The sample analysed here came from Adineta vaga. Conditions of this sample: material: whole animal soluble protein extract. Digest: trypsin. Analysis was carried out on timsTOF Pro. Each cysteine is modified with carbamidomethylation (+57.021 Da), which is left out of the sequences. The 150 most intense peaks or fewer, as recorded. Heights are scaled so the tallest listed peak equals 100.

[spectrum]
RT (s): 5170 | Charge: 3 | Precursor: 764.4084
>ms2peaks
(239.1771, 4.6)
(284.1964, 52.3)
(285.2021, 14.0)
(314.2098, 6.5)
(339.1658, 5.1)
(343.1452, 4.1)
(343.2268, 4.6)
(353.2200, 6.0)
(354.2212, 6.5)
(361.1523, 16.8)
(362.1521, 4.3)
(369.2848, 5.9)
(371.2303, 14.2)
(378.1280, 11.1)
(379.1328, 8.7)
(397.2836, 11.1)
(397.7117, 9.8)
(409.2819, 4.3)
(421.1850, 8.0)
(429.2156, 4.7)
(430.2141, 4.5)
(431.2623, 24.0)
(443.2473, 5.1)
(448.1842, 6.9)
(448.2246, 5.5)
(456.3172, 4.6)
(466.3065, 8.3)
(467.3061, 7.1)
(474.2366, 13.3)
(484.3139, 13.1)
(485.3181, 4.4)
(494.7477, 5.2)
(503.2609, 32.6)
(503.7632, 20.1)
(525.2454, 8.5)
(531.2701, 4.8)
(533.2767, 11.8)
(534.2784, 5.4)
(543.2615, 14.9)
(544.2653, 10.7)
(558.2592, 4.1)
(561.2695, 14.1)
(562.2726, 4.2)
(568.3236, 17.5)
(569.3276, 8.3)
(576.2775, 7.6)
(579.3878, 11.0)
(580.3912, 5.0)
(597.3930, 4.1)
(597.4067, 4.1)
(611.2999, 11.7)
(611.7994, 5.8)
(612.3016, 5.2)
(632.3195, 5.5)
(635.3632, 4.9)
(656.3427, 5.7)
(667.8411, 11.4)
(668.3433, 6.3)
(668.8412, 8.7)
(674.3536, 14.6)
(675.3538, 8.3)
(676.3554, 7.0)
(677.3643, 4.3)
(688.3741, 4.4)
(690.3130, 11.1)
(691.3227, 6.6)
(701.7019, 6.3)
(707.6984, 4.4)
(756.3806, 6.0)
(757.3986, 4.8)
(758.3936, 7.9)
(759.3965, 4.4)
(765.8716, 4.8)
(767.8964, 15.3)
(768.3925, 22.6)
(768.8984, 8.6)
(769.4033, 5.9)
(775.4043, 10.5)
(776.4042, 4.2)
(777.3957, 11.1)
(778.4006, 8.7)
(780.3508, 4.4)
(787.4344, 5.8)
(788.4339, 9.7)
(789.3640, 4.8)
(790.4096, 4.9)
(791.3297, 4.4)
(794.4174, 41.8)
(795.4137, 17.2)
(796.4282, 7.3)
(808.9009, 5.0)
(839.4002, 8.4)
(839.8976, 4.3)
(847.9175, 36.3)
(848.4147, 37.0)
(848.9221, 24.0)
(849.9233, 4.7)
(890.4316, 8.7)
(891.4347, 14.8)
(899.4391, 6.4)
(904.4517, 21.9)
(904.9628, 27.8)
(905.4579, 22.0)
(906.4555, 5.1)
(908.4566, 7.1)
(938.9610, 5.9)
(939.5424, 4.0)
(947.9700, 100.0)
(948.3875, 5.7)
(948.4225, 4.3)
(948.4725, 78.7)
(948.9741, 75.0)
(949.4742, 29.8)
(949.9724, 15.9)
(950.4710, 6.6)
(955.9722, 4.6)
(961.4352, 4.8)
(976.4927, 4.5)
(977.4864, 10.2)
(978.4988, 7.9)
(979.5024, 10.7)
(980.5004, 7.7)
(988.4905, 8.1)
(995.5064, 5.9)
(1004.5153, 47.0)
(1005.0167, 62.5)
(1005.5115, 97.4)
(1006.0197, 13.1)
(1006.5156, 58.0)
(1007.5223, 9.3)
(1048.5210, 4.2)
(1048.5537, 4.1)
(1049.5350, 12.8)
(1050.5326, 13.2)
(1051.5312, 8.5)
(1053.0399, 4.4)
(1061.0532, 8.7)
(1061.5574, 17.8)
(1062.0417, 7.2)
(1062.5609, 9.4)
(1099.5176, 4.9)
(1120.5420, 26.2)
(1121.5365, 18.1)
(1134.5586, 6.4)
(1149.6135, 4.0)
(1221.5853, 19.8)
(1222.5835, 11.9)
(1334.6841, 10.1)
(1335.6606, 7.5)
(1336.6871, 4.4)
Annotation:
y17++	947.9700
y9	1005.5115
y17++ 13C	948.4725
y17++ 13C2	948.9741
y18++ 13C	1005.0167
y9 13C	1006.5156
b3	284.1964
y18++	1004.5153
y7	794.4174
y15++ 13C	848.4147
y15++	847.9175
y9++	503.2609
y17++ 13C3	949.4742
y10	1120.5420
y4	431.2623
y15++ 13C2	848.9221
y14++ 13C	768.3925
y16++	904.4517
y9++ 13C	503.7632
y11	1221.5853
y10 13C	1121.5365
y19++ 13C	1061.5574
y5	568.3236
y7 13C	795.4137
int(SLC)	361.1523
y14++	767.8964
y8-NH3	891.4347
b3 13C	285.2021
int(ISLC)	474.2366
b5	484.3139
y11 13C	1222.5835
y11++	611.2999
y12++	667.8411
y7-NH3	777.3957
b4	397.2836
b6-H2O	579.3878
y12	1334.6841
y7++	397.7117
y9 13C2	1007.5223
y19++	1061.0532
y12++ 13C2	668.8412
y7-NH3 13C	778.4006
y14++ 13C2	768.8984
y15-NH3++	839.4002
y5 13C	569.3276
b5-H2O	466.3065
y9-NH3	988.4905
int(PEHG)	421.1850
precursor-H2O+++	758.3936
y8	908.4566
int(SLCS)	448.1842
int(LIS)	314.2098
y12++ 13C	668.3433
y17-H2O++	938.9610
y18-H2O++	995.5064
a4	369.2848
y14++ 13C3	769.4033
y11++ 13C	611.7994
y11++ 13C2	612.3016
y9-NH3++	494.7477
b6-H2O 13C	580.3912
a5	456.3172
b5 13C	485.3181
y15-NH3++ 13C	839.8976
int(SLC) 13C	362.1521
b6	597.3930
int(SLC-H2O)	343.1452
b9-H2O	939.5424
Proposed sequence: GLLISLCSLLTDPNPEHGLNK
ID confidence: very strong
Chemical formula: C100H167N27O32S; Measured neutral mass: 2290.203 Da; Stretches of unproven order: G1-L2, S8-L9, P15-E16, G18-K21